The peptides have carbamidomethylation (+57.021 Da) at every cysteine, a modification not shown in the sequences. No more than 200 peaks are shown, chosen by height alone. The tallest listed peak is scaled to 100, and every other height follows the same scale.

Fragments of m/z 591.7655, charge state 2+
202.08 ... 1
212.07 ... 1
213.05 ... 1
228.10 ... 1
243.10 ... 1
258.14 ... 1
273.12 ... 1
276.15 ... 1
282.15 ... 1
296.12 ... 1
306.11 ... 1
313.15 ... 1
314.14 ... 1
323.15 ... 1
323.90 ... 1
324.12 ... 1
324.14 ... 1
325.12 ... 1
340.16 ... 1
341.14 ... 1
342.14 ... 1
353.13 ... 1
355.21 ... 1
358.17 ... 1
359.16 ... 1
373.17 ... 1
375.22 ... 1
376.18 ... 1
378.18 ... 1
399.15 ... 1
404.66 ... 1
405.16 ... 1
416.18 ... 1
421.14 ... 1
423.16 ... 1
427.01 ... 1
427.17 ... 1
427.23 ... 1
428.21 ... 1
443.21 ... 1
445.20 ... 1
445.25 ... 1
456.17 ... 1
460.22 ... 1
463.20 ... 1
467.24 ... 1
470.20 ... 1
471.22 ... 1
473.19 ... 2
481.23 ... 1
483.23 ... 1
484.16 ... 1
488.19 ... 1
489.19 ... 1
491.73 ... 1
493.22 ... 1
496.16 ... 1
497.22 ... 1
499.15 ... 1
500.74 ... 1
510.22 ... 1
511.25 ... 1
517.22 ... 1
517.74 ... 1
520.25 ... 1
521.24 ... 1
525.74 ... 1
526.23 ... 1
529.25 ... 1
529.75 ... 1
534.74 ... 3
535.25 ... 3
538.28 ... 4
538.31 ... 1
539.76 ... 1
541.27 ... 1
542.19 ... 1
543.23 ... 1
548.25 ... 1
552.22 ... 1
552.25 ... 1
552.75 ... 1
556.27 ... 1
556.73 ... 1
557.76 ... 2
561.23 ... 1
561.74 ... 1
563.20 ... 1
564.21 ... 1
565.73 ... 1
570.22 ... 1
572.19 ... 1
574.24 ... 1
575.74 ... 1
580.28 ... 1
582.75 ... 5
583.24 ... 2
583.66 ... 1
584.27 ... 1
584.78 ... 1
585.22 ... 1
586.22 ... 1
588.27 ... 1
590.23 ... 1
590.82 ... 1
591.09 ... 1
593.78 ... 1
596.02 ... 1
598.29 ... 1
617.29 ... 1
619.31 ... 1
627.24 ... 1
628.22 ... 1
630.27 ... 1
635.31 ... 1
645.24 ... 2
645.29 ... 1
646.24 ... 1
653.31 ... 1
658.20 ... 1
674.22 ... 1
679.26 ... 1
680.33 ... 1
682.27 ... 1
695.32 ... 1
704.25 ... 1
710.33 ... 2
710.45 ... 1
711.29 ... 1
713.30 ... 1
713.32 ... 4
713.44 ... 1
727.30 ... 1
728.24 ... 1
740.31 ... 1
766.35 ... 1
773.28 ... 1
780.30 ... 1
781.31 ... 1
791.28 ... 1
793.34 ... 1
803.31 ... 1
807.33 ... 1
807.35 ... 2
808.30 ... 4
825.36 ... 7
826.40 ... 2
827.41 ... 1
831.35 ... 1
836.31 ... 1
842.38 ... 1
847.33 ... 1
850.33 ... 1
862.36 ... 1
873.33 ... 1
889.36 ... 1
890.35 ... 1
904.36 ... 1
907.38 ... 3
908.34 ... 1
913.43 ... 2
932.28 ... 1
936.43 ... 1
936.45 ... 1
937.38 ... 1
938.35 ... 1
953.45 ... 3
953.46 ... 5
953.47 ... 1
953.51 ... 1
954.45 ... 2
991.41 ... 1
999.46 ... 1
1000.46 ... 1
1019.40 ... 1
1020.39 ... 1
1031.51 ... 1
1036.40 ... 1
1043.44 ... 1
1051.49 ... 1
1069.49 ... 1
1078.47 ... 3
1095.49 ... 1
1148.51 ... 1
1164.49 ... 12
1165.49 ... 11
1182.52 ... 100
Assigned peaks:
1182.52  parent
825.36  y7
582.75  parent-H2O²⁺
953.46  y8
808.30  b7
538.28  y4
535.25  y9²⁺ 13C
534.74  y9²⁺
907.38  b8
710.33  y6
645.24  b6
807.35  y7-H2O
954.45  y8 13C
473.19  b4
583.24  parent-NH3²⁺
375.22  y3
646.24  b6 13C
276.15  y2
653.31  y5
258.14  y2-H2O
456.17  b4-NH3
628.22  b6-NH3
890.35  b8-NH3
1019.40  b9-NH3
213.05  b2-NH3
936.43  y8-NH3
635.31  y5-H2O
202.08  a2
341.14  b3-NH3
627.24  b6-H2O
525.74  y9-H2O²⁺
358.17  b3
404.66  b7²⁺
340.16  b3-H2O
889.36  b8-H2O
359.16  int DKD
212.07  b2-H2O
791.28  b7-NH3
526.23  y9-NH3²⁺
Suggested sequence: NDKDGDYVEK, 0.99
Modified residues: none
Calculated monoisotopic mass: 1181.5200 Da
Explained intensity: 65%
Bond coverage: 8 of 9
Protein match: Hyalurononglucosaminidase (Amuc_0052, B2ULA9)
Protein positions: 646-655
Measured neutral mass: 1181.516 Da

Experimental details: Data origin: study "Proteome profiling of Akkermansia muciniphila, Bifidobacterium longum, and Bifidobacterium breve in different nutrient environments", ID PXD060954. The sample was sourced from Akkermansia muciniphila ATCC BAA-835. The sample: strain: ATCC BAA-835; treatment: monoculture; medium: BHI base medium; material: cell pellet; time: 24 h. The proteins underwent trypsin digestion. Instrument = timsTOF Pro.